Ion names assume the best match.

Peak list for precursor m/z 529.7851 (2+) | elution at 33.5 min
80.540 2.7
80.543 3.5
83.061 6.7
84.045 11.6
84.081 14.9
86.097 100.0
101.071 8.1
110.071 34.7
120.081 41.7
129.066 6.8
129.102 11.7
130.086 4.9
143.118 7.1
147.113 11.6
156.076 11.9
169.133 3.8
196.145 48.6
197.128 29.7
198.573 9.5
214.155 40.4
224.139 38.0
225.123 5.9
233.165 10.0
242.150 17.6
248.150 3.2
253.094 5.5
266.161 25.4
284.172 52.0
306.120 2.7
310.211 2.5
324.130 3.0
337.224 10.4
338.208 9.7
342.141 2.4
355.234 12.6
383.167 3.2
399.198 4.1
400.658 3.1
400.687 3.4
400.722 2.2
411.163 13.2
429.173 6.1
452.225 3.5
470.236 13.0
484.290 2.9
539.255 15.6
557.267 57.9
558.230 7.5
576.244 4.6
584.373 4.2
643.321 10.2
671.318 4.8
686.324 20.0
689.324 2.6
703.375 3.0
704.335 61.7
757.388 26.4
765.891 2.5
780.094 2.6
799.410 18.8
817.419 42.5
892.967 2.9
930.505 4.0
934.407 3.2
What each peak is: [(147.113, "y1 +K"), (284.172, "y2 +H"), (399.198, "y3 +D"), (470.236, "y4 +A"), (557.267, "y5 +S"), (704.335, "y6 +F"), (817.419, "y7 +L"), (930.505, "y8 +L"), (242.150, "b2 +QL"), (355.234, "b3 +L"), (129.102, "y1-H2O"), (130.086, "y1-NH3"), (266.161, "y2-H2O"), (452.225, "y4-H2O"), (539.255, "y5-H2O"), (686.324, "y6-H2O"), (799.410, "y7-H2O"), (224.139, "b2-H2O"), (225.123, "b2-NH3"), (337.224, "b3-H2O"), (338.208, "b3-NH3"), (484.290, "b4-H2O"), (757.388, "b7-H2O"), (101.071, "a1"), (214.155, "a2"), (253.094, "DH internal"), (324.130, "ADH internal"), (411.163, "SADH internal"), (84.045, "Imm-Q-NH3"), (84.081, "Imm-K-NH3"), (86.097, "Imm-L/I"), (110.071, "Imm-H"), (120.081, "Imm-F")]
ID: QLLFSADHK
Est. probability: 99%
Not ruled out: none in contention
Chemical formula: C48H75N13O14; Mass error: +0.0 ppm; Bond coverage: 8 of 8; Taxon: Schistosoma mansoni; Neutral mass: 1057.556 Da; Residues the ladder does not order: none

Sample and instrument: organism=Schistosoma mansoni. Experimental condition: material: esophageal fragment; time: adult, 45 days after mouse infection. Digestion enzyme: trypsin.